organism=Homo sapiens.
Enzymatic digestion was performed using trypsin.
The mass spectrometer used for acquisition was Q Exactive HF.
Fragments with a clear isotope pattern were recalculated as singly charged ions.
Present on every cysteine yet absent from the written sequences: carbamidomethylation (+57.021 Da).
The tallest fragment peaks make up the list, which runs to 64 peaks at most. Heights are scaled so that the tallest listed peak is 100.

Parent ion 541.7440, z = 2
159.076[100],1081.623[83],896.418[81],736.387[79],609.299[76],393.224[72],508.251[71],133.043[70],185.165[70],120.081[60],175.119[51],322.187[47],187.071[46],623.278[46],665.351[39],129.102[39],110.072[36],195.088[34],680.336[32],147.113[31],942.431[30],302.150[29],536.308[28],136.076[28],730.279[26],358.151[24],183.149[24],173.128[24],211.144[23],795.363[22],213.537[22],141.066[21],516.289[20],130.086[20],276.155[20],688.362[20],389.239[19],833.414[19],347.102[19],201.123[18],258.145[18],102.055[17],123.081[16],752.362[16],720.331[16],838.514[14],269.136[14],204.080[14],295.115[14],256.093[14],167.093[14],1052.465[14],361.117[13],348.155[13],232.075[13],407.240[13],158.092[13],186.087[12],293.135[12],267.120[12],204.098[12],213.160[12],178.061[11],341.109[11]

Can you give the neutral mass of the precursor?
From (m/z − 1.00728) × 2 we get 1081.473 Da.

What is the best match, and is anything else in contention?
DACAEFLEK (0.99)

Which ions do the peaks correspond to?
147.113 = y1 +K | 276.155 = y2 +E | 389.239 = y3 +L | 536.308 = y4 +F | 665.351 = y5 +E | 736.387 = y6 +A | 896.418 = y7 +C | 187.071 = b2 +DA | 347.102 = b3 +C | 129.102 = y1-H2O | 130.086 = y1-NH3 | 258.145 = y2-H2O | 159.076 = a2 | 348.155 = internal-AEF | 361.117 = internal-CAE | 102.055 = immonium E | 120.081 = immonium F | 133.043 = immonium C(cam)

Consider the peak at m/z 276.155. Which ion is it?
mz=276.155; ion=y2; description=the last 2 residues (EK), charge 1+

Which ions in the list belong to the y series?
y1, y2, y3, y4, y5, y6 and y7.